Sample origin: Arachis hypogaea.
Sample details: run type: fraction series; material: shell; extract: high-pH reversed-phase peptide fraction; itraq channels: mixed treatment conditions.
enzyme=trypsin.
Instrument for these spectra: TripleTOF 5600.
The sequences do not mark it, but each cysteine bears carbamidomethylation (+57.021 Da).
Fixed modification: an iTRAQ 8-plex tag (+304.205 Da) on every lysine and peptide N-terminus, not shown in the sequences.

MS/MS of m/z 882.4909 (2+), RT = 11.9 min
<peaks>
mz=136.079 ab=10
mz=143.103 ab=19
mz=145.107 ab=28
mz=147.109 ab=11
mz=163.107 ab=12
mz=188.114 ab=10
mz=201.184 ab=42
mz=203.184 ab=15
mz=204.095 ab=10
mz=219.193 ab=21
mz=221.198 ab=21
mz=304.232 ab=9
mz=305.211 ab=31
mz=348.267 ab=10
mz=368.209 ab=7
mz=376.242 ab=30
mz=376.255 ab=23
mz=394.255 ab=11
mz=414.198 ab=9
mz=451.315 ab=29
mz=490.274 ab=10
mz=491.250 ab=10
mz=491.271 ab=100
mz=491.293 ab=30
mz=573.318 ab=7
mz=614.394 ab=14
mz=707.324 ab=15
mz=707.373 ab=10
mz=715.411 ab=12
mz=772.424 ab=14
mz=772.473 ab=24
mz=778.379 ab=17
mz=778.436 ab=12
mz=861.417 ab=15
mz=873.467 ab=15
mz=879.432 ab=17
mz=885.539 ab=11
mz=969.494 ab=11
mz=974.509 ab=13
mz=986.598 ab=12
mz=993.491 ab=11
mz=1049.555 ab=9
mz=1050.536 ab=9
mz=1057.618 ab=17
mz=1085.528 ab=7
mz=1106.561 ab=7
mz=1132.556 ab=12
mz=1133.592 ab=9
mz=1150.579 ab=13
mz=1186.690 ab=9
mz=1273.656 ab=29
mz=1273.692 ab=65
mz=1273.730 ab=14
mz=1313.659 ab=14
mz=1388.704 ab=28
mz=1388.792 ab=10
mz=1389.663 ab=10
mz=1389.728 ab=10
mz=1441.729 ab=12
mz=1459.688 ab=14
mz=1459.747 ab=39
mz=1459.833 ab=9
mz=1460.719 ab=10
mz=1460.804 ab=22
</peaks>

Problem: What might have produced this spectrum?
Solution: AN(+0.98)SEATLGTYK, probability 99%

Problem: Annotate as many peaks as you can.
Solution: imm. Y = 136.079, intact tag = 305.211, b1 = 376.255, y1 = 451.315, b2 = 491.271, b5 = 778.379, b6-H2O = 861.417, precursor-H2O^2 = 873.467, b6 = 879.432, y5 = 885.539, b7-H2O = 974.509, y6 = 986.598, b8 = 1049.555, y7 = 1057.618, b9 = 1150.579, y9 = 1273.692, b10 = 1313.659, y10 = 1388.704

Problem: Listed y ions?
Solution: y1, y5, y6, y7, y9 and y10.

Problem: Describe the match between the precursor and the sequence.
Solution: The m/z should be 882.4854 in theory, so the error is +6.2 ppm.